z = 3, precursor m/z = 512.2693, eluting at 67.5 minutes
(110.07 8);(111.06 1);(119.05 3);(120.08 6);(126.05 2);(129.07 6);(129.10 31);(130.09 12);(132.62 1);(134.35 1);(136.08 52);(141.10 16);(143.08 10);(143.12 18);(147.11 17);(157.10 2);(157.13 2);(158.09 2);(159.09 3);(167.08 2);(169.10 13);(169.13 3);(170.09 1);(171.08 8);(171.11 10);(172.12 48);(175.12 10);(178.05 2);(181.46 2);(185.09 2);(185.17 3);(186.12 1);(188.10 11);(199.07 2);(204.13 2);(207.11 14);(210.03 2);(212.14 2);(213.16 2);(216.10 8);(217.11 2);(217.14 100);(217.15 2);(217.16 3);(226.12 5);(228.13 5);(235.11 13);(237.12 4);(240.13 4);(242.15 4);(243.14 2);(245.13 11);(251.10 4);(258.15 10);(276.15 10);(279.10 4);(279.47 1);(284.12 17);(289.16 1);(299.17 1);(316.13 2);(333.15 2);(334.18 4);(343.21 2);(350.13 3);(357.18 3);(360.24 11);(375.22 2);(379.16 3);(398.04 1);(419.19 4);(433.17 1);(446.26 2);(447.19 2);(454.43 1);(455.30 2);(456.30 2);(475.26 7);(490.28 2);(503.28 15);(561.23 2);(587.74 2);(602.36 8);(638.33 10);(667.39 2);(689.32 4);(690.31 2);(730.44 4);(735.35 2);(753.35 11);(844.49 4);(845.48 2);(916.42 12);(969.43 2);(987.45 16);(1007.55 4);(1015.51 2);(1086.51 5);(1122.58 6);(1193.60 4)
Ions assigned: 129.10 y1-H2O | 130.09 y1-NH3 | 136.08 Imm-Y | 147.11 y1 | 217.14 a2 | 228.13 int. VGA | 245.13 b2 | 258.15 y2-H2O | 276.15 y2 | 284.12 int. PAD | 350.13 int. ADY | 357.18 int. GAVE | 375.22 y3 | 446.26 y4 | 447.19 int. PADY | 503.28 y5 | 561.23 int. PADYN | 730.44 y7 | 844.49 y8 | 916.42 b8-NH3 | 1007.55 y9 | 1122.58 y10 | 1193.60 y11
Candidate peptides:
- MIPADYNKVGAVEK - very strong, 99%
Intensity explained: 45%
Bonds covered: 11 of 13
Taxon: Leishmania tarentolae
Residues whose order the peaks leave open: M1-I2, K8-V9
Another precursor seems to contribute: NTYAVAYDYDGKR/3 at m/z 512.58, with 175.12 y1 | 216.10 b2 | 360.24 y3 | 379.16 b3 | 475.26 y4 | 638.33 y5 | 753.35 y6 | 987.45 y8 | 1086.51 y9

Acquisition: Species listed for the study: Leishmania tarentolae and Trypanosoma cruzi cruzi. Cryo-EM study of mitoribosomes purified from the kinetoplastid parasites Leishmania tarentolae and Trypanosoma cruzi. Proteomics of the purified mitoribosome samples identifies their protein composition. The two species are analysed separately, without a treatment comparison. Peptides were produced with trypsin as the protease. Which instrument and fragmentation? Q Exactive and HCD.